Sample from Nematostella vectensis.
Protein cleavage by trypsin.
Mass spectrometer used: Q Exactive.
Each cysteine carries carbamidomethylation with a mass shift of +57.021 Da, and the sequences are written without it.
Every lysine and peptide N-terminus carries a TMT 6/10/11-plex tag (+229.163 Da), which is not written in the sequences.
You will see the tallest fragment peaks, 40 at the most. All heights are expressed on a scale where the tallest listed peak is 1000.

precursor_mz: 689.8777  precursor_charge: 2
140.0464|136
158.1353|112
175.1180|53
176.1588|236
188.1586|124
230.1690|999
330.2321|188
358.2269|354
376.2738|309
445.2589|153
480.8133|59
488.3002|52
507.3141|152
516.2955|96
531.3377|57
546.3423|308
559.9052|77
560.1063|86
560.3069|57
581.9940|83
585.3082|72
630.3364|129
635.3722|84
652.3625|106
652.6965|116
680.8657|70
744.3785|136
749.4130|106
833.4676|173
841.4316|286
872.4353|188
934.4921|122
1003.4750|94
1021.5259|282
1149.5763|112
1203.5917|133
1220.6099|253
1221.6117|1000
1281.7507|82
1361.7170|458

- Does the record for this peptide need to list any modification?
  No, none to report.

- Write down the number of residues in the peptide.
  The peptide has 8 residues.

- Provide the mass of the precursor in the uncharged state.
  Taking the proton mass 1.00728 off the m/z and then multiplying by 2 gives 1377.741 Da.

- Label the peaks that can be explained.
  y1 +K: 376.2738
y2 +M: 507.3141
y3 +Q: 635.3722
y4 +N: 749.4130
y6 +AN: 934.4921
y7 +S: 1021.5259
b1 +Q: 358.2269
b2 +S: 445.2589
b3 +A: 516.2955
b4 +N: 630.3364
b5 +N: 744.3785
b6 +Q: 872.4353
b7 +M: 1003.4750
a1: 330.2321
a3: 488.3002
precursor-H2O(2+): 680.8657
tag ion: 230.1690

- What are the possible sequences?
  {"QSANNQMK": 0.99}

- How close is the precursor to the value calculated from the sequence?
  By calculation the m/z is 689.8793, which means an error of -2.3 ppm.